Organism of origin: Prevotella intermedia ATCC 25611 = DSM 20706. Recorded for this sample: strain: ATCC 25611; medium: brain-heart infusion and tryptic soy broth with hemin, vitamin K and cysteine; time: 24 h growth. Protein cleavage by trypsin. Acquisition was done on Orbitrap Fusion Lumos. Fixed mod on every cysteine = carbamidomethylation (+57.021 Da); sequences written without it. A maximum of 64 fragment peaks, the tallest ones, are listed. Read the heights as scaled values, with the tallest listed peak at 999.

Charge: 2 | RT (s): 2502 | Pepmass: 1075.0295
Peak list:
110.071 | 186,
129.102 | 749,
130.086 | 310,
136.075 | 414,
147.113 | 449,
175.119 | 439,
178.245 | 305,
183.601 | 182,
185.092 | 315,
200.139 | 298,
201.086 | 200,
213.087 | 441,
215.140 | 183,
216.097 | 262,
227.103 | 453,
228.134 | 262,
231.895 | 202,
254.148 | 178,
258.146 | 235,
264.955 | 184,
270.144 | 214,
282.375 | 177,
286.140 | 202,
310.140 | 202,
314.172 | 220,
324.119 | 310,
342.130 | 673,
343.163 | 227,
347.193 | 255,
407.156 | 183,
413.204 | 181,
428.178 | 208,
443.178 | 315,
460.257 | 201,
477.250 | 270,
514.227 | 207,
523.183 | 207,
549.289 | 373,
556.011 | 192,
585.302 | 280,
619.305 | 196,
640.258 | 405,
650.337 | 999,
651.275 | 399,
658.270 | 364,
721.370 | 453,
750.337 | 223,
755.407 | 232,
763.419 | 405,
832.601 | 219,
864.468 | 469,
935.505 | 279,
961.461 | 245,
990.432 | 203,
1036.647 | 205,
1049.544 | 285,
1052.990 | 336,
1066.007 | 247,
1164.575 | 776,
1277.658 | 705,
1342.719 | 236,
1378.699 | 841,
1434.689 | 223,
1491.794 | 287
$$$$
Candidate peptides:
1) DPETNTLTLDNATITTTAEK | very high, 99%
Modifications: none
Chemical formula: C89H149N23O38
Share of listed intensity explained: 56%
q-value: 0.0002
Source protein: Large ribosomal subunit protein bL12 C-terminal domain-containing protein (PIOMA14_I_0803, A0A0S3UIJ0)
Protein positions: 54-73
Neutral mass: 2148.044 Da
Specificity: one end was not made by the enzyme
Stretches of unproven order: D1-P2, N5-T6, A18-E19
Peak labels: [(129.10, "y1-H2O"), (130.09, "y1-NH3"), (147.11, "y1"), (185.09, "a2"), (201.09, "int. AE"), (213.09, "b2"), (215.14, "int. TL"), (216.10, "int. TN"), (227.10, "int. PE"), (258.15, "y2-H2O"), (324.12, "b3-H2O"), (342.13, "b3"), (343.16, "int. LDN"), (347.19, "y3"), (443.18, "b4"), (549.29, "y5"), (640.26, "b6-H2O"), (650.34, "y6"), (658.27, "b6"), (763.42, "y7"), (864.47, "y8"), (935.51, "y9"), (1049.54, "y10"), (1164.58, "y11"), (1277.66, "y12"), (1378.70, "y13"), (1491.79, "y14")]